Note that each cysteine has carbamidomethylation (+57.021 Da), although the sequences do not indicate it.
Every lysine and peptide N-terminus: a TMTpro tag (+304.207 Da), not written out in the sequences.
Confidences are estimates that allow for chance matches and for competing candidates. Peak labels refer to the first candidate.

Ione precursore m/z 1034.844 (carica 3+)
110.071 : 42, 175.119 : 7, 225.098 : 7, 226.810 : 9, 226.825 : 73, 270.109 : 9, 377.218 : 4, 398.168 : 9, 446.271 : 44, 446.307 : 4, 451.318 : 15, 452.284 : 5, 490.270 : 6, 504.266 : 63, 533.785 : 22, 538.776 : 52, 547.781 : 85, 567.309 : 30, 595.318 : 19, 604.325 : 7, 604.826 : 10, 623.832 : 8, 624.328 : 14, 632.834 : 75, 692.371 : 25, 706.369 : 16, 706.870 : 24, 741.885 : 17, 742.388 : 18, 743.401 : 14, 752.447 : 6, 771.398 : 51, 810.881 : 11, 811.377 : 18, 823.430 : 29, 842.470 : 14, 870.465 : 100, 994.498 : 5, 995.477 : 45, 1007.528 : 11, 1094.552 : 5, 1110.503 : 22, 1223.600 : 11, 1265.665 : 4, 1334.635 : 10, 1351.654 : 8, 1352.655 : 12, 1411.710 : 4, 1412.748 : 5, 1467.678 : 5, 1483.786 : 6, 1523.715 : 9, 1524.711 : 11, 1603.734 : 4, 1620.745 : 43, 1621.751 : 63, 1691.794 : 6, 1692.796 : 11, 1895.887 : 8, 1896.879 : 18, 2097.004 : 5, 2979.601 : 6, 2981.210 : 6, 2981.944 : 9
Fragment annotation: 110.071 H immonium | 175.119 y1 | 225.098 int. HS | 270.109 int. PGD | 398.168 int. PGDQ | 446.271 y4 | 452.284 b1 | 504.266 b6²⁺ | 538.776 b7-H2O²⁺ | 547.781 b7²⁺ | 567.309 b2 | 595.318 b8-H2O²⁺ | 604.325 b8²⁺ | 604.826 b8²⁺ isotope | 623.832 b9-H2O²⁺ | 624.328 b3 | 632.834 b9²⁺ | 706.369 b10²⁺ | 706.870 b10²⁺ isotope | 741.885 b11²⁺ | 742.388 b11²⁺ isotope | 743.401 a4 | 771.398 b4 | 810.881 y15²⁺ | 811.377 y15²⁺ isotope | 823.430 y7 | 842.470 a5 | 870.465 b5 | 995.477 y9 | 1007.528 b6 | 1094.552 b7 | 1110.503 y10 | 1223.600 y11 | 1351.654 y12 | 1352.655 y12 isotope | 1603.734 y15-NH3 | 1620.745 y15 | 1621.751 y15 isotope | 1691.794 y16 | 1692.796 y16 isotope | 1895.887 y18 | 1896.879 y18 isotope
Putative IDs:
1. FDGFVHSIGFAPGDQLDGDYVN(+0.98)AVTR, 98%
Chemical formula: C134[13C]7H205N33[15N]2O44
Matched intensity: 81%
Bonds covered: 18 of 25
Precursor neutral mass: 3101.510 Da
Stretches of unproven order: P12-D14, G18-D19, Y20-N22, A23-T25

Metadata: Digestion protease: trypsin. Instrument = Orbitrap Fusion Lumos.